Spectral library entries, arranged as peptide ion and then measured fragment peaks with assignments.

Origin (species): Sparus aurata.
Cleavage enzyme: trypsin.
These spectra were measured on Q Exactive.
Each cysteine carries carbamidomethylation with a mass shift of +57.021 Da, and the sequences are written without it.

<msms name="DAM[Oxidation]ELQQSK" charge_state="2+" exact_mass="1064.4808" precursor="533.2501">
<mass>84.05 84.08 86.10 88.04 91.06 101.07 102.06 120.05 129.10 130.09 138.06 147.11 149.05 159.08 167.06 187.07 215.14 221.08 225.04 227.02 234.15 239.10 270.11 292.10 295.10 299.06 313.11 334.11 345.18 362.20 381.20 408.22 440.22 472.25 473.24 490.26 501.24 603.35 714.38 732.39</mass>
<intensity>0.10 0.12 0.15 0.12 0.12 0.06 0.06 0.08 0.14 0.09 0.07 0.13 0.06 0.22 0.40 0.12 0.06 0.10 0.51 0.06 0.10 1.00 0.07 0.07 0.11 0.33 0.06 0.09 0.08 0.07 0.07 0.10 0.06 0.05 0.08 0.07 0.20 0.18 0.07 0.15</intensity>
<assignment>"immonium E-H2O" "immonium K-NH3" "immonium L/I" "a1" "" "immonium Q" "immonium E" "" "y1-H2O" "y1-NH3" "" "y1" "" "a2" "" "b2" "" "" "" "" "y2" "" "b3-CH4SO" "" "" "" "" "b3" "y3-NH3" "y3" "" "y7-CH4SO(2+)" "y7(2+)" "y4-H2O" "y4-NH3" "y4" "" "y5" "y6-H2O" "y6"</assignment>
</msms>
Conf.: 0.99

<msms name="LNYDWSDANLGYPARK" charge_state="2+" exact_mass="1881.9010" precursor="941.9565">
<mass>130.09 136.08 138.05 144.33 147.11 159.09 175.12 183.11 200.14 211.11 228.13 244.16 250.12 278.11 282.89 307.14 343.21 356.22 391.20 393.14 442.03 454.28 471.30 506.22 634.36 689.34 691.38 804.47 828.39 861.44 918.51 933.45 989.55 1104.58 1174.59 1191.61 1377.69 1492.71 1655.77 1656.78</mass>
<intensity>0.12 0.34 0.12 0.12 0.22 0.35 0.19 0.18 0.13 0.19 1.00 0.17 0.11 0.15 0.13 0.30 0.18 0.12 0.15 0.15 0.16 0.14 1.00 0.15 0.15 0.16 0.57 0.25 0.23 0.12 0.31 0.12 0.54 0.41 0.14 0.82 0.49 0.41 0.17 0.22</intensity>
<assignment>"y1-NH3" "immonium Y" "" "" "y1" "immonium W" "" "" "a2" "b2-NH3" "b2" "" "NY-CO internal" "NY internal" "" "" "" "" "b3" "NYD internal" "" "y4-NH3" "y4" "b4" "y5" "y12(2+)" "y6" "y7" "y14(2+)" "" "y8" "p-NH3(2+)" "y9" "y10" "y11-NH3" "y11" "y12" "y13" "y14" "y14+i"</assignment>
</msms>
Conf.: 0.99

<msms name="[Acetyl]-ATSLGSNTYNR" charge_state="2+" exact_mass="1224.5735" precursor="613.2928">
<mass>86.10 101.07 102.06 104.05 114.05 120.08 129.10 130.09 136.08 143.12 147.11 153.07 171.08 171.15 173.13 175.12 197.09 201.12 207.11 215.10 234.14 241.08 256.13 258.14 266.11 276.15 284.12 289.16 302.13 338.21 397.21 452.22 553.27 667.31 754.34 793.35 794.34 811.37 924.45 1011.48</mass>
<intensity>0.43 0.11 0.15 0.07 0.09 0.23 0.26 0.12 0.18 0.06 0.25 0.08 0.06 0.17 0.15 0.18 0.20 0.08 0.10 0.12 0.06 0.07 0.09 0.08 0.49 0.07 0.62 0.06 0.14 0.06 0.11 0.06 0.06 0.10 0.18 0.08 0.10 1.00 0.17 0.08</intensity>
<assignment>"immonium L/I" "" "" "" "b1" "" "" "" "immonium Y" "" "" "" "" "" "SL-CO internal" "y1" "b2-H2O" "SL internal" "" "b2" "" "" "" "SLG internal" "" "" "b3-H2O" "y2" "b3" "" "b4-H2O" "y3" "y4" "y5" "y6" "y7-H2O" "y7-NH3" "y7" "y8" "y9"</assignment>
</msms>
Conf.: 0.99